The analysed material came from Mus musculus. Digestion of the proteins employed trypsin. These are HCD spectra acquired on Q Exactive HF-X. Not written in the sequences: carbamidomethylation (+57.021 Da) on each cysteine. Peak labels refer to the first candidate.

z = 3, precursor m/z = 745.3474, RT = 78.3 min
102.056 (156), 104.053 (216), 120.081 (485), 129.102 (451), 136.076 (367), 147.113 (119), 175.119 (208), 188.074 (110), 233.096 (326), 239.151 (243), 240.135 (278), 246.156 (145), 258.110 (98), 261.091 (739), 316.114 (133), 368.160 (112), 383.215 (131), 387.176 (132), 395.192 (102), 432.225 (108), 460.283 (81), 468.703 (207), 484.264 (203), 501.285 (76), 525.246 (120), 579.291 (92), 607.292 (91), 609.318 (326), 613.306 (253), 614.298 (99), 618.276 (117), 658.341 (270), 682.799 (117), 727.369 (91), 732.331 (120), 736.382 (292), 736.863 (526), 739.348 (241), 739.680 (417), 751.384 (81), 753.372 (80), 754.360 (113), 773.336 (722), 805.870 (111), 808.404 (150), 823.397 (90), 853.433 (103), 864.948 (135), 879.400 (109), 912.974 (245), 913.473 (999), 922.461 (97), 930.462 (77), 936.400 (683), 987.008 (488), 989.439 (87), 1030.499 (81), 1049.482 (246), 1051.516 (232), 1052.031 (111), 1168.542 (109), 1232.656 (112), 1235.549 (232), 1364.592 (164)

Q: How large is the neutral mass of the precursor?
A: 2233.020 Da, i.e. (m/z − 1.00728) × 3.

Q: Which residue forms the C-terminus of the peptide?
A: R, arginine.

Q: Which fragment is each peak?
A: 773.336 y6; 936.400 y7; 120.081 b2-H2O 2+; 739.680 parent-NH3 3+; 136.076 imm(Y); 240.135 b2-NH3; 613.306 y5; 1049.482 y8; 239.151 b2-H2O; 739.348 parent-H2O 3+; 1235.549 y10; 175.119 y1; 468.703 y7 2+; 484.264 y4; 1364.592 y11; 102.056 imm(E); 246.156 y2; 316.114 EGE internal; 387.176 y6 2+; 383.215 y3; 525.246 y8 2+; 732.331 y12 2+; 682.799 y11 2+; 618.276 y10 2+; 754.360 b6-NH3; 368.160 GYF internal; 805.870 y13 2+; 1168.542 b10-NH3; 879.400 y14 2+; 853.433 b7-NH3; 607.292 b5-NH3; 989.439 y16 2+; 753.372 b6-H2O

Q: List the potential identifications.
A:
1. QKGYFFVEGELYCETHAR (confident)

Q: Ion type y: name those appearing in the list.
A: y1, y2, y3, y4, y5, y6, y7, y8, y10, y11, y12, y13, y14 and y16.